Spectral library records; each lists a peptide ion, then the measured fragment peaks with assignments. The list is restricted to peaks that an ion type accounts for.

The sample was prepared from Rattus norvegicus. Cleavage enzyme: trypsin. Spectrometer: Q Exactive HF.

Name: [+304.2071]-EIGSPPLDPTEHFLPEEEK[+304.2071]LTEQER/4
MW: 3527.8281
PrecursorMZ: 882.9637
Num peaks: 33
110.07 154 imm H
175.12 57 y1+
285.13 52 int(HF)
423.22 202 int(PPLD)
434.26 96 b1+
465.21 49 int(PTEH)
547.34 70 b2+
604.36 109 b3+
612.28 82 int(PTEHF)
663.40 79 a4+
673.38 186 b4-H2O+
691.39 519 b4+
725.36 95 int(PTEHFL)
998.58 64 b7+
1113.61 382 b8+
1336.74 42 y8+
1440.75 49 b11+
1465.78 56 y9+
1577.81 148 b12+
1691.88 999 y11+
1696.88 39 a13+
1724.88 117 b13+
1804.96 430 y12+
1837.96 82 b14+
1952.03 368 y13+
2089.09 335 y14+
2218.13 78 y15+
2319.18 74 y16+
2398.22 91 y17-H2O+
2416.23 782 y17+
2531.26 93 y18+
2741.39 93 y20+
2838.45 268 y21+
How sure: confident

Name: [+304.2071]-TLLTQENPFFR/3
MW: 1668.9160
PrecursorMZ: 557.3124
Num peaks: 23
120.08 231 imm F
175.12 168 y1+
230.11 108 int(TQ)
305.16 69 y2-NH3+
305.21 86 whole tag
322.19 86 y2+
406.26 457 b1+
469.26 109 y3+
491.35 108 a2+
501.34 103 b2-H2O+
519.35 999 b2+
566.31 723 y4+
604.44 87 a3+
632.43 620 b3+
663.32 74 y5-NH3+
680.35 378 y5+
715.47 232 b4-H2O+
733.48 138 b4+
791.38 93 y6-H2O+
809.39 401 y6+
920.43 158 y7-NH3+
937.45 209 y7+
1038.50 136 y8+
How sure: confident

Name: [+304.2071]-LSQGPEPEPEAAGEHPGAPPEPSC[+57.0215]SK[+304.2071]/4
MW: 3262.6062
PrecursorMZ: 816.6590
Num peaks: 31
110.07 88 imm H
199.11 225 int(PE-CO)
227.10 433 int(PE)
324.16 145 int(PEP)
418.30 238 b1+
451.32 208 y1+
505.33 149 b2+
538.35 387 y2+
549.27 83 int(PGAPPE)
615.38 113 b3-H2O+
633.39 326 b3+
690.41 706 b4+
698.38 370 y3+
785.41 313 y4+
882.47 999 y5+
888.51 166 a6+
916.51 881 b6+
1052.51 95 y18-H2O++
1108.57 107 y7+
1142.60 265 b8+
1187.60 77 y8-H2O+
1205.62 870 y8+
1430.73 308 y11+
1895.92 77 y16+
1987.97 109 b17+
2031.01 116 a18+
2059.01 261 b18+
2122.02 619 y18+
2348.11 243 y20+
2354.16 85 a21+
2382.15 222 b21+
How sure: confident